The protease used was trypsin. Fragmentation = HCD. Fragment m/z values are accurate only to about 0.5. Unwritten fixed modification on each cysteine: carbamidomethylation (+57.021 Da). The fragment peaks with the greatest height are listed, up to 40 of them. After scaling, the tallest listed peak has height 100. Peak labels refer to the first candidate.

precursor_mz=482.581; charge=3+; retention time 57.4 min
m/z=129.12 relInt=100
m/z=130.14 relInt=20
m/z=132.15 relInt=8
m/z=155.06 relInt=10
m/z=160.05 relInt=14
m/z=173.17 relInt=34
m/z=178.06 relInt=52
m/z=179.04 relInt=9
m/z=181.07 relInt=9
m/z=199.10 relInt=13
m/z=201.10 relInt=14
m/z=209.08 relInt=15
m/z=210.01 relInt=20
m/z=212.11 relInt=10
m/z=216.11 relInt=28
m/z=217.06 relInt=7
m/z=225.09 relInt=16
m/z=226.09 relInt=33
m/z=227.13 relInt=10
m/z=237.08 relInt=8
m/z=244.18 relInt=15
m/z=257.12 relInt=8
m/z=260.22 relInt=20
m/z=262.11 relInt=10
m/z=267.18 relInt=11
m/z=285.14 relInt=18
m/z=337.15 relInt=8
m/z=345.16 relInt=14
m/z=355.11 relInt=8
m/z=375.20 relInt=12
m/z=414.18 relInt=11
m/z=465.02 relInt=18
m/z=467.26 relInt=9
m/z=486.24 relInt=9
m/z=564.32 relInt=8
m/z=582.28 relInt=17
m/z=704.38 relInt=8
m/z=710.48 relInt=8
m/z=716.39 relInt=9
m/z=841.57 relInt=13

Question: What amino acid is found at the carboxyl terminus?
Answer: Leucine or isoleucine (L/I)

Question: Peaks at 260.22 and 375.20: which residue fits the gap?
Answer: Gap: 114.98 | Match: aspartate (D) | Residue mass: 115.03

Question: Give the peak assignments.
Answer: {"132.15": "y1 +L", "260.22": "y2 +K", "375.20": "y3 +D", "704.38": "y6 +SLE", "841.57": "y7 +H", "201.10": "b2 +LS", "173.17": "a2"}

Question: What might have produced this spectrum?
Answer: {"LSQEFHSLEDKL": "almost certain, 99%"}

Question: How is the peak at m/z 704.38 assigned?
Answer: For m/z 704.38, the assignment is y6: the last 6 residues (SLEDKL), charge 1+.

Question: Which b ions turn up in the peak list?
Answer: b2.

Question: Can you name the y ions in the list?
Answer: y1, y2, y3, y6 and y7.